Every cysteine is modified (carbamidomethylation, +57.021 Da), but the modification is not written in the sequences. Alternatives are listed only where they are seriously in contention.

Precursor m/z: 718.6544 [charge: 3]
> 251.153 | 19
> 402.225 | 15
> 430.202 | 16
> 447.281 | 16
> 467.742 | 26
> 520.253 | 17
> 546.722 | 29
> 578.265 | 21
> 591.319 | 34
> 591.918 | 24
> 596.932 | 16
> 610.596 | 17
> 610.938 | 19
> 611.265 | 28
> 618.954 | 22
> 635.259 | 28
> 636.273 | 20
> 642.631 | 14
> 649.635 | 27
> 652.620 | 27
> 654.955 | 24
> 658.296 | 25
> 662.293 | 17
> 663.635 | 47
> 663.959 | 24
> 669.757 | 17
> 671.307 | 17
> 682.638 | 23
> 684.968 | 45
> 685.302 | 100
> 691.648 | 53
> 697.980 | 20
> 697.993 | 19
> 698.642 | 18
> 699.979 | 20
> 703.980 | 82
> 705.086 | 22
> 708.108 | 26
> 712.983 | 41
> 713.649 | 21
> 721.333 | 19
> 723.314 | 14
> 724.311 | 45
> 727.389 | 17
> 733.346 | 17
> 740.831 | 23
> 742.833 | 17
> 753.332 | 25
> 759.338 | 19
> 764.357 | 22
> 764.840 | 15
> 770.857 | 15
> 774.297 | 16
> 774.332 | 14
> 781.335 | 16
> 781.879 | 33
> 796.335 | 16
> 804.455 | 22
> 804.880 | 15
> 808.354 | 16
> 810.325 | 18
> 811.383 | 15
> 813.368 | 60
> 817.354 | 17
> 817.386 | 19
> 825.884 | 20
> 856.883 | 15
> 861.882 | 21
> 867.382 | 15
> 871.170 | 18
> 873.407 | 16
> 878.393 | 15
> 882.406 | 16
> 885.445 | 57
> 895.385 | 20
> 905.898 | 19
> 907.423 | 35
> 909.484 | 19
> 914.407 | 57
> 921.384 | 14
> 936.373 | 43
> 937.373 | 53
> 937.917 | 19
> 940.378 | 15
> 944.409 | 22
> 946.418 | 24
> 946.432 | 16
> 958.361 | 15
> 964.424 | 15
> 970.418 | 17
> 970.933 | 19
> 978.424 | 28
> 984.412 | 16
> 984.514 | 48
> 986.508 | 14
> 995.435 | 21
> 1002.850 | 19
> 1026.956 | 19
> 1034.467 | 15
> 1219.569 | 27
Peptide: unknown
Precursor neutral mass: 2152.941 Da

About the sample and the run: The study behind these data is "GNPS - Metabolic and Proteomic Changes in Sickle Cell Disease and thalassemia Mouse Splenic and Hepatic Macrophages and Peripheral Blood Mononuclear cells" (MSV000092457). Organism(s): Mus musculus. Sample details: material: spleen macrophages; health: beta-thalassemia; genotype: Hbbth3/+ (heterozygous beta1/beta2 globin deletion). The enzyme used for digestion was trypsin. Instrument of acquisition: timsTOF Pro 2.